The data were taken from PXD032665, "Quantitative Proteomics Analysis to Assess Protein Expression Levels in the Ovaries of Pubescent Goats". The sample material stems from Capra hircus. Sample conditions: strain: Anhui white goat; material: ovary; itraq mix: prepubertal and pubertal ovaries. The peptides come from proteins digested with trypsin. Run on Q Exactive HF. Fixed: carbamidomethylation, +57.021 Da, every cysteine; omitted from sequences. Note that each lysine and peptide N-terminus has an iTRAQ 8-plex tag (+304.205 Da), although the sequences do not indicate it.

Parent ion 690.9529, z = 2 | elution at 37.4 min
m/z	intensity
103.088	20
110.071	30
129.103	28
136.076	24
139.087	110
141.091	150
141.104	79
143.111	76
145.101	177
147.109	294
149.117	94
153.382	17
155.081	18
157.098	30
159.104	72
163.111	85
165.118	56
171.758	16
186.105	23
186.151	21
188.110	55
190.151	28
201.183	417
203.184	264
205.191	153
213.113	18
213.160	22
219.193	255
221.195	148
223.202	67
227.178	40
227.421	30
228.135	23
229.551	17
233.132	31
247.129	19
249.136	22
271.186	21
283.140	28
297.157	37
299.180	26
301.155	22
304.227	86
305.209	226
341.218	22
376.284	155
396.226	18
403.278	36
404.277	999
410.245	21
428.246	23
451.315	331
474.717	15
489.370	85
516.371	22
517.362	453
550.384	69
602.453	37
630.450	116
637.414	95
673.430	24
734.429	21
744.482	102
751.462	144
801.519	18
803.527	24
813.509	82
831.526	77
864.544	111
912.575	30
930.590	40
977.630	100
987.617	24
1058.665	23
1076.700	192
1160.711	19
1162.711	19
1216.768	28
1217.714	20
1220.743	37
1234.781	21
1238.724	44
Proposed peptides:
- VIINSVK 99%
Modifications: only the fixed ones; Elemental formula: C49[13C]14H113N15[15N]2O16; Precursor mass error: -3.6 ppm; Share of listed intensity explained: 47%; Neutral mass: 1379.891 Da
Identified fragments: b1 (404.277) | b2 (517.362) | y1 (451.315) | intact tag (305.209) | a1 (376.284) | y4 (751.462) | b3 (630.450) | y5 (864.544) | b4 (744.482) | y6 (977.630) | y3 (637.414) | a2 (489.370) | b5-H2O (813.509) | b5 (831.526) | y2 (550.384) | b6 (930.590) | a3 (602.453) | b6-H2O (912.575) | a5 (803.527) | int IN (228.135) | int IINS (428.246) | int IIN (341.218) | y4-NH3 (734.429)